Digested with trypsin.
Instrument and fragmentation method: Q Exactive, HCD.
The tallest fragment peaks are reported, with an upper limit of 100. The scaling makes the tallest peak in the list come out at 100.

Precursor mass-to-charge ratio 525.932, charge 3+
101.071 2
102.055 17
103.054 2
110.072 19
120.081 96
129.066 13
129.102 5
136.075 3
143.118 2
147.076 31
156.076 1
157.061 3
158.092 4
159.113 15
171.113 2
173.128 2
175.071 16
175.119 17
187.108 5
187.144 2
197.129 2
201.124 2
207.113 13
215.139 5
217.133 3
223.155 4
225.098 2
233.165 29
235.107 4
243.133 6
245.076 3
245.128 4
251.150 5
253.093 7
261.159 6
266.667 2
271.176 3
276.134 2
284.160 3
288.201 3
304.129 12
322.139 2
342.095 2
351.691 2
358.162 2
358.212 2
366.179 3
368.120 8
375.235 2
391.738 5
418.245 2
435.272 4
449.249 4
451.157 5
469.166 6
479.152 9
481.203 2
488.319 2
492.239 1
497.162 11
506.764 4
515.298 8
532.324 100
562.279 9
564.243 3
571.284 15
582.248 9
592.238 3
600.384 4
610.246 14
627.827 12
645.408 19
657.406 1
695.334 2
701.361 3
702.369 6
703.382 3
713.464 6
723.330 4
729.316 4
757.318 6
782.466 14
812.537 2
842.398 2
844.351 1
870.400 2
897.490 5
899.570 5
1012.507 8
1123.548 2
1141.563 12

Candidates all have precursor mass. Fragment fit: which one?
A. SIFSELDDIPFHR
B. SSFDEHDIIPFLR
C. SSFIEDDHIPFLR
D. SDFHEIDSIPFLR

Option C, SSFIEDDHIPFLR. Matched b and y fragment ions: 6 for A, 10 for B, 17 for C and 8 for D.

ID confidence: 0.99
Annotated peaks: 532.324 y4 | 120.081 Imm-F | 147.076 a2 | 233.165 FI-28 internal | 645.408 y5 | 110.072 Imm-H | 175.119 y1 | 102.055 Imm-E | 175.071 b2 | 571.284 y9(2+) | 782.466 y6 | 207.113 SF-28 internal | 1141.563 y9 | 627.827 y10(2+) | 304.129 b3-18 | 497.162 EDDH internal | 562.279 y9-18(2+) | 368.120 DDH internal | 515.298 y4-17 | 253.093 DH internal | 261.159 FI internal | 243.133 IE internal | 897.490 y7 | 215.139 IE-28 internal | 251.150 HI internal | 391.738 y6(2+) | 235.107 SF internal | 449.249 y7(2+) | 223.155 HI-28 internal | 506.764 y8(2+) | 435.272 y3 | 245.128 PF internal | 158.092 y1-17 | 701.361 y11(2+) | 271.176 y2-17 | 366.179 DHI internal | 157.061 b2-18 | 288.201 y2 | 217.133 PF-28 internal | 245.076 ED internal | 266.667 y4(2+) | 358.212 IPF internal | 225.098 DH-28 internal | 481.203 DDHI internal | 322.139 b3 | 1123.548 y9-18 | 358.162 IED internal | 418.245 y3-17